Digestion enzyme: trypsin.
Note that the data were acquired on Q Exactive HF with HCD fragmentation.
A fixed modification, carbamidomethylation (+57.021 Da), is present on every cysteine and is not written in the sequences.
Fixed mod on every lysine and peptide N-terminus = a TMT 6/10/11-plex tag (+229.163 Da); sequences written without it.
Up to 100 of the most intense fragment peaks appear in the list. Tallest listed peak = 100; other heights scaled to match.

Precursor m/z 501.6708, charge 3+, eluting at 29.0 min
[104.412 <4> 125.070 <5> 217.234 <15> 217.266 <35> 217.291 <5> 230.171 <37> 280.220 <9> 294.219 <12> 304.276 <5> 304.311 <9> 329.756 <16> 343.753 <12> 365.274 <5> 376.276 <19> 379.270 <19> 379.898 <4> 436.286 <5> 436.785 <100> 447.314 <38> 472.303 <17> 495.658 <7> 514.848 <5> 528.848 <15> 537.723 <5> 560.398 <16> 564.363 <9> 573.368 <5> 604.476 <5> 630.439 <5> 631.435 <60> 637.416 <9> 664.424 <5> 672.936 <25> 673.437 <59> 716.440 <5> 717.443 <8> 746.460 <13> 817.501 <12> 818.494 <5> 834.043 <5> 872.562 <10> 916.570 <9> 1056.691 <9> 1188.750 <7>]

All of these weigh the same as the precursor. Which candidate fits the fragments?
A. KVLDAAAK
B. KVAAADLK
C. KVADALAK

C, namely KVADALAK. Matches among the b and y ions: 9 for A, 8 for B and 16 for C.

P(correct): 99%
Peak labels: 436.785 b4++, 631.435 y4, 447.314 y2, 230.171 whole tag, 376.276 y1, 379.270 b3++, 472.303 b5++, 560.398 y3, 528.848 b6++, 746.460 y5, 817.501 y6, 294.219 b1++, 343.753 b2++, 872.562 b4, 564.363 b7++, 916.570 y7, 1056.691 b6